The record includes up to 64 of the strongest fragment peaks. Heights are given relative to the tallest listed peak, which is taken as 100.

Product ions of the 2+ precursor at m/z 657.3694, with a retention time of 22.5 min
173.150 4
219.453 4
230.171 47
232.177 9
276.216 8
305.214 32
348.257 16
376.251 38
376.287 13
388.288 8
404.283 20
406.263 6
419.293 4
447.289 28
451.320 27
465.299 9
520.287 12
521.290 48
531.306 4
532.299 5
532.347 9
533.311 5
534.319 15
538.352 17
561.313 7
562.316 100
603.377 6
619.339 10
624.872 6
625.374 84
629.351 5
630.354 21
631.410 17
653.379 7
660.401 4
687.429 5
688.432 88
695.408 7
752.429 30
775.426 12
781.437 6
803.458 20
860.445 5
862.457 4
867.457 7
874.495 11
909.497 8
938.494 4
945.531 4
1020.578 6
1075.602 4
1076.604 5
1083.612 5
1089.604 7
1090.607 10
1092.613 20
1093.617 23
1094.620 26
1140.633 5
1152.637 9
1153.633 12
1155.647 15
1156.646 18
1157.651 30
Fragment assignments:
451.320  y1+
695.408  y3+
752.429  y4+
867.457  y5+
938.494  y6+
376.251  b1+
447.289  b2+
562.316  b3+
619.339  b4+
631.410  y3-CH4SO+
688.432  y4-CH4SO+
803.458  y5-CH4SO+
874.495  y6-CH4SO+
348.257  a1+
419.293  a2+
534.319  a3+
625.374  precursor-CH4SO++
305.214  cleaved tag
Candidate: [+304.2071]-AAN[+0.9840]GPM[+15.9949]K[+304.2071]
Estimated confidence: 99%
Not ruled out: nothing close
Chemical formula: C44[13C]14H98N10[15N]4O17S
Calculated mass: 1312.7306 Da
Mass error: -4.8 ppm
Intensity explained: 51%
Cleavages seen: 5 of 6
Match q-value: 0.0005
Measured neutral mass: 1312.724 Da
Residues whose order the peaks leave open: P5-M6

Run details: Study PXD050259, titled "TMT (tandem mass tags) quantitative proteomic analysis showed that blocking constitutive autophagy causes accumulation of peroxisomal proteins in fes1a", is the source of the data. Species sampled: Arabidopsis thaliana. Conditions of this sample: material: seedlings; medium: MS solid medium. Enzyme used for proteolysis: trypsin. Which instrument and fragmentation? Q Exactive HF and HCD.